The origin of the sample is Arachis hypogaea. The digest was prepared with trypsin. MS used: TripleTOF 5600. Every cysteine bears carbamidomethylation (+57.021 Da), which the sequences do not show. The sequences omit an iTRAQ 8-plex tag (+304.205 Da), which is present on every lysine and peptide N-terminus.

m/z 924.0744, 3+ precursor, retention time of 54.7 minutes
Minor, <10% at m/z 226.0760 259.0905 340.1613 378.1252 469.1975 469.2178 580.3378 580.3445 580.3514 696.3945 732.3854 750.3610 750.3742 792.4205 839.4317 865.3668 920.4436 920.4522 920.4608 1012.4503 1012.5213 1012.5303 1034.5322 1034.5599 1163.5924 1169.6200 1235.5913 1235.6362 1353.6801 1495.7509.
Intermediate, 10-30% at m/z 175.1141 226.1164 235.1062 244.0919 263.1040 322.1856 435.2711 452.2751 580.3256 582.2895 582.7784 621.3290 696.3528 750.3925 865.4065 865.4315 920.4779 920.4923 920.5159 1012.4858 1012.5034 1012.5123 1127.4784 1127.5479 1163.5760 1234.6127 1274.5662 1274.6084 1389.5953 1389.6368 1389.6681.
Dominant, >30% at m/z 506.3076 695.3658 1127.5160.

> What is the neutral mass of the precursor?
2769.201 Da, the result of (m/z minus 1.00728) times 3.

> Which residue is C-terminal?
Arginine, symbol R.

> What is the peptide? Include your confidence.
FQDPQNEAFDFDFDEDAIFR
Assignment confidence: high

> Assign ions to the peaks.
322.1856: y2, 435.2711: y3, 506.3076: y4, 621.3290: y5, 750.3742: y6, 865.4065: y7, 1012.4858: y8, 1127.5160: y9, 1274.5662: y10, 1389.5953: y11, 452.2751: b1, 580.3378: b2, 695.3658: b3, 792.4205: b4, 920.4779: b5, 1034.5322: b6, 1163.5760: b7, 1234.6127: b8, 226.1164: PQ internal, 235.1062: FD-CO internal, 244.0919: QD internal, 263.1040: FD internal, 340.1613: PQN internal